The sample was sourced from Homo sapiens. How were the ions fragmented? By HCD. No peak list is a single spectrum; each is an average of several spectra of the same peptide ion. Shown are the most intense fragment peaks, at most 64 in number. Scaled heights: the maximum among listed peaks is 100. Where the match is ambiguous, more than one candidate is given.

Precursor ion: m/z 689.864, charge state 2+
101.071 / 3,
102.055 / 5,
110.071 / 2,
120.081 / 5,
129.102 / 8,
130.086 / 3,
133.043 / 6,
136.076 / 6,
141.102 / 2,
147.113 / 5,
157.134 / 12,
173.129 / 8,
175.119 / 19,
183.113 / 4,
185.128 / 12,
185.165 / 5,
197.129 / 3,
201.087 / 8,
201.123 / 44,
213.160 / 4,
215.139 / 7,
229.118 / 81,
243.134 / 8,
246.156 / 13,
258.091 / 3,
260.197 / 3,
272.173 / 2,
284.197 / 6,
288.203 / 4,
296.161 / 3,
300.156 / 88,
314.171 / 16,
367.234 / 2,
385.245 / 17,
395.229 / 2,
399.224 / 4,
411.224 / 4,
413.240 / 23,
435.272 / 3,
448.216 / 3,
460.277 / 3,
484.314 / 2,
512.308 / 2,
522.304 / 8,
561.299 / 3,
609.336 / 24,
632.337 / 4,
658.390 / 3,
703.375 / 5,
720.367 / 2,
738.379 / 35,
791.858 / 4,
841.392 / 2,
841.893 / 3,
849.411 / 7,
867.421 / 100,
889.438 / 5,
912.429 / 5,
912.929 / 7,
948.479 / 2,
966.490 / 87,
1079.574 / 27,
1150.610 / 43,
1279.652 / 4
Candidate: VEALVEESSFLR [99%]
Mods: none
Molecular formula: C61H99N15O21
Calculated mass: 1377.7140 Da
Backbone bonds with an ion: 11 of 11
From protein: Keratin, type II cuticular Hb5 (KRT85, P78386)
Position in protein: 246-257
Interpreted peaks: 102.055 imm. E, 120.081 imm. F, 157.134 internal-AL-CO, 175.119 y1, 185.128 internal-AL, 185.165 internal-LV-CO, 201.087 internal-EA, 201.123 a2, 213.160 internal-LV, 229.118 b2, 284.197 internal-ALV, 288.203 y2, 296.161 internal-EAL-H2O, 300.156 b3, 314.171 internal-EAL, 385.245 a4, 395.229 b4-H2O, 413.240 b4, 435.272 y3, 484.314 a5, 512.308 b5, 522.304 y4, 609.336 y5, 720.367 y6-H2O, 738.379 y6, 849.411 y7-H2O, 867.421 y7, 948.479 y8-H2O, 966.490 y8, 1079.574 y9, 1150.610 y10, 1279.652 y11